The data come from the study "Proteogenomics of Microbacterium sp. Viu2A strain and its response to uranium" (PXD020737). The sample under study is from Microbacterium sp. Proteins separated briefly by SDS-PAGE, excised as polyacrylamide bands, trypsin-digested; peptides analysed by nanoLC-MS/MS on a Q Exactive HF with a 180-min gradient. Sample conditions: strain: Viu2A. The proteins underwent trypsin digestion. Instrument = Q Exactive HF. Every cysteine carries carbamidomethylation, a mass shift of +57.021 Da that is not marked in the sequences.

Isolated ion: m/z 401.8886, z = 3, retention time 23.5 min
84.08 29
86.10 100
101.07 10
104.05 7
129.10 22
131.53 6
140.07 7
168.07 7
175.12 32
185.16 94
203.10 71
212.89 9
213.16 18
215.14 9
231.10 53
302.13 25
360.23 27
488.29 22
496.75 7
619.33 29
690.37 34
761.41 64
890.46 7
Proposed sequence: VLTEAAMQGKR (99%)
Modified residues: none | Calculated mass: 1202.6441 Da | Precursor mass error: -0.1 ppm | Explained intensity: 92% | Source protein: DNA-directed RNA polymerase subunit beta' (rpoC, A0AAJ5VCT3) | Precursor neutral mass: 1202.644 Da | Order not shown by the fragments: V1-L2, G9-K10
Peaks accounted for:
| m/z | ion |
|---|---|
| 84.08 | Imm-K-NH3 |
| 86.10 | Imm-L/I |
| 101.07 | Imm-Q |
| 104.05 | Imm-M |
| 175.12 | y1 |
| 185.16 | a2 |
| 203.10 | internal TE-CO |
| 213.16 | b2 |
| 215.14 | internal LT |
| 231.10 | internal TE |
| 302.13 | internal TEA |
| 360.23 | y3 |
| 488.29 | y4 |
| 619.33 | y5 |
| 690.37 | y6 |
| 761.41 | y7 |
| 890.46 | y8 |